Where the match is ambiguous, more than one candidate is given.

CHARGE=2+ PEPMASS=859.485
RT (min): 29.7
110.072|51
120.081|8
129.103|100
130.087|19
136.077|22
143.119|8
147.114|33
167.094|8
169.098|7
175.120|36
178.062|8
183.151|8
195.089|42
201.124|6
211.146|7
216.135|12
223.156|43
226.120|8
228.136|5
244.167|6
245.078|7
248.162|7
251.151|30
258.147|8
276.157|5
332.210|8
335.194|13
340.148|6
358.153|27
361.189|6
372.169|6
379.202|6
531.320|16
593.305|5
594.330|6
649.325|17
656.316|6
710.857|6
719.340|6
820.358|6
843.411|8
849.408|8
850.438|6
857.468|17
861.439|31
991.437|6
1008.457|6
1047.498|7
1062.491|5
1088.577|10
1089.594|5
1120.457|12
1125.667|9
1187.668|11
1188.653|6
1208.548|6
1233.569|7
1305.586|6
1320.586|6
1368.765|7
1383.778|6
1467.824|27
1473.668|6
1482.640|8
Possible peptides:
* HIVQDLRPEVPVSTK: almost certain
Elemental formula: C76H128N22O23 | Monoisotopic mass: 1716.9523 Da | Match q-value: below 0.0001 | Order taken from the database: H1-I2, Q4-D5, L6-E9, P11-V12
Assigned peaks: 129.103 [y1-H2O] | 110.072 [immonium H] | 223.156 [a2] | 147.114 [y1] | 251.151 [b2] | 1467.824 [y13] | 130.087 [y1-NH3] | 531.320 [y5] | 335.194 [y3] | 1187.668 [b10] | 1088.577 [b9] | 1125.667 [y10] | 332.210 [b3-H2O] | 248.162 [y2] | 1368.765 [y12] | 594.330 [b10++] | 1383.778 [b12] | 593.305 [b5]

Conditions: Protease: trypsin. Fragmented using HCD.